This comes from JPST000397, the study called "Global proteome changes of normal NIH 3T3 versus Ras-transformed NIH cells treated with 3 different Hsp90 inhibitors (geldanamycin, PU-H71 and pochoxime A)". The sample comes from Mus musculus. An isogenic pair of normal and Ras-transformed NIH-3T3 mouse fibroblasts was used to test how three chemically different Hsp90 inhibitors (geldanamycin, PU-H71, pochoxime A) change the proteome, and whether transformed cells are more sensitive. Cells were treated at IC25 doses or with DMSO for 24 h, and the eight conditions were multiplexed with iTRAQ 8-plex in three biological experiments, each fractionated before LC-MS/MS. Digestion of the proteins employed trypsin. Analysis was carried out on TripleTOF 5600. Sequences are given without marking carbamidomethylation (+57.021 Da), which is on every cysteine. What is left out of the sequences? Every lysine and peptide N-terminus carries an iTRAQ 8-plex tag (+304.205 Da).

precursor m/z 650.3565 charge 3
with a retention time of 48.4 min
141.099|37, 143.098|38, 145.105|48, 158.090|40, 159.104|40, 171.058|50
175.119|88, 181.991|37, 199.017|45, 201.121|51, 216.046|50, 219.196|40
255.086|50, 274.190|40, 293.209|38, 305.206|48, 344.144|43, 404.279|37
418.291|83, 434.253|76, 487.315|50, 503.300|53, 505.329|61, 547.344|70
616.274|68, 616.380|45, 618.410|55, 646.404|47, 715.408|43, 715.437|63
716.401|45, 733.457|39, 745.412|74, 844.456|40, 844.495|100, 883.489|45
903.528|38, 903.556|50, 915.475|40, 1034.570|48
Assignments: 175.12: y1 +R, 274.19: y2 +V, 716.40: y6, 844.46: y7 +Q, 915.48: y8 +A, 434.25: b1 +E, 547.34: b2 +I, 646.40: b3 +V, 903.56: b6 +SVA, 1034.57: b7 +M, 158.09: y1-NH3, 715.44: b4-H2O, 618.41: a3
Best match: EIVSVAMAQALEEVR
Match confidence: 99%
PTMs: only the fixed ones; Precursor error: -6.6 ppm; Matched intensity: 34%; Backbone bonds with an ion: 9 of 14; Source protein: Golgin subfamily A member 1 (Golga1, Q9CW79); Organism: Mus musculus; Observed mass: 1948.048 Da; Residues the ladder does not order: S4-A6, A10-E13